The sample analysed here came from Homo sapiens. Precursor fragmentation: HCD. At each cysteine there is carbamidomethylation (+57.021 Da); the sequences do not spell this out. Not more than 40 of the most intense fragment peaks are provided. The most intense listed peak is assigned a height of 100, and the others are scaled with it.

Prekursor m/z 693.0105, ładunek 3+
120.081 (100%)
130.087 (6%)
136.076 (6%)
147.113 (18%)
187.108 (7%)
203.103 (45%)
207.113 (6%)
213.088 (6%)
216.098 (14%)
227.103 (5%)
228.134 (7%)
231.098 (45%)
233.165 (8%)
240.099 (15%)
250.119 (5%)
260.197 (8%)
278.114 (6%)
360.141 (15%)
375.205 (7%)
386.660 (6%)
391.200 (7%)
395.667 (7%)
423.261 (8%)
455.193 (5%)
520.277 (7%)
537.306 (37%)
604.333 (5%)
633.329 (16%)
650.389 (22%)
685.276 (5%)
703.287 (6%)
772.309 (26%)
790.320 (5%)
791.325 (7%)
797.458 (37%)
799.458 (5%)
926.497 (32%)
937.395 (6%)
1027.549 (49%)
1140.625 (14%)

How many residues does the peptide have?
17 amino acid residues.

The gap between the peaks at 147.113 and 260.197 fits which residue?
Gap: 113.084 | Match: leucine or isoleucine (L/I) | Residue mass: 113.084

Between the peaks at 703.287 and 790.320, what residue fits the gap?
The observed gap, 87.033, agrees with the residue mass of serine (S), 87.032.

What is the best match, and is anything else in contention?
TEEQSQSFLTEFINYIK 99%

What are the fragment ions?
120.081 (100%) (Imm-F)
130.087 (6%) (y1-NH3)
136.076 (6%) (Imm-Y)
147.113 (18%) (y1)
187.108 (7%) (?)
203.103 (45%) (a2)
207.113 (6%) (?)
213.088 (6%) (b2-H2O)
216.098 (14%) (int. QS)
227.103 (5%) (?)
228.134 (7%) (int. IN)
231.098 (45%) (b2)
233.165 (8%) (?)
240.099 (15%) (?)
250.119 (5%) (int. NY-CO)
260.197 (8%) (y2)
278.114 (6%) (int. NY)
360.141 (15%) (b3)
375.205 (7%) (int. FIN)
386.660 (6%) (?)
391.200 (7%) (int. INY)
395.667 (7%) (?)
423.261 (8%) (y3)
455.193 (5%) (?)
520.277 (7%) (y4-NH3)
537.306 (37%) (y4)
604.333 (5%) (?)
633.329 (16%) (?)
650.389 (22%) (y5)
685.276 (5%) (b6-H2O)
703.287 (6%) (b6)
772.309 (26%) (b7-H2O)
790.320 (5%) (b7)
791.325 (7%) (?)
797.458 (37%) (y6)
799.458 (5%) (?)
926.497 (32%) (y7)
937.395 (6%) (b8)
1027.549 (49%) (y8)
1140.625 (14%) (y9)

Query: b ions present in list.
b2, b3, b6, b7 and b8.

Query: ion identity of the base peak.
m/z 120.081: Imm-F, the immonium ion of phenylalanine.

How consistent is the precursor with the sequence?
Expected m/z 693.0090; deviation +2.2 ppm.